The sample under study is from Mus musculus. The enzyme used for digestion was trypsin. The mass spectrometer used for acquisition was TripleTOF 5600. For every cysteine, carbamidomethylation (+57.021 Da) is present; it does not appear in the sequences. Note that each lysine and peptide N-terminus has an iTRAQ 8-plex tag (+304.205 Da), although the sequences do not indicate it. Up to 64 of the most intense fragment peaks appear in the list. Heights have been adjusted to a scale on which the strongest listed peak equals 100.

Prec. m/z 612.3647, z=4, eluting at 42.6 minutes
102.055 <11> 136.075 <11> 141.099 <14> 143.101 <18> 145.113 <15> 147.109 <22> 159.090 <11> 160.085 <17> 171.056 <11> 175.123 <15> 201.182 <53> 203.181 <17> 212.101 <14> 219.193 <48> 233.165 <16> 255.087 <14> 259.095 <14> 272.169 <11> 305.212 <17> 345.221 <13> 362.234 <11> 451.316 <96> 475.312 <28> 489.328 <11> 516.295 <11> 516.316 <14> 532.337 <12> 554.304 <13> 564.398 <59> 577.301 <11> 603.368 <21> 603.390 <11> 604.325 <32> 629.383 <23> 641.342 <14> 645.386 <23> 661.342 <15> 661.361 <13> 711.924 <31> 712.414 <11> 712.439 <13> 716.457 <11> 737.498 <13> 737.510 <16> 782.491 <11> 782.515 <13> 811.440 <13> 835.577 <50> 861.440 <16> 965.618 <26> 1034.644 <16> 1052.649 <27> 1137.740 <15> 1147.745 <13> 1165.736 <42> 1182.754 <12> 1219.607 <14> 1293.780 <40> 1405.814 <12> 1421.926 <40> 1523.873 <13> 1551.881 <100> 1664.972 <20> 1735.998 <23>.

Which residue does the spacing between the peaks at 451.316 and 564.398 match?
Gap 113.082: leucine or isoleucine (L/I), residue mass 113.084.

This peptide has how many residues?
It has 13 residues.

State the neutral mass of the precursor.
Applying (m/z − 1.00728) × 4 yields 2445.430 Da.

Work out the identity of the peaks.
451.316 y1 +K | 564.398 y2 +L | 782.515 y4 +AF | 737.510 b1 +K | 965.618 b3 +VE | 1052.649 b4 +S | 1165.736 b5 +L | 1293.780 b6 +Q | 711.924 b7^2 +E | 1551.881 b8 +E | 1664.972 b9 +I | 1735.998 b10 +A | 1034.644 b4-H2O | 1405.814 b7-NH3 | 1137.740 a5 | 1523.873 a8 | 102.055 E immonium | 305.212 tag ion

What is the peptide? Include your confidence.
KVESLQEEIAFLK
P(correct): 90%
Alternatives: nothing close

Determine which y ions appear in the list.
y1, y2 and y4.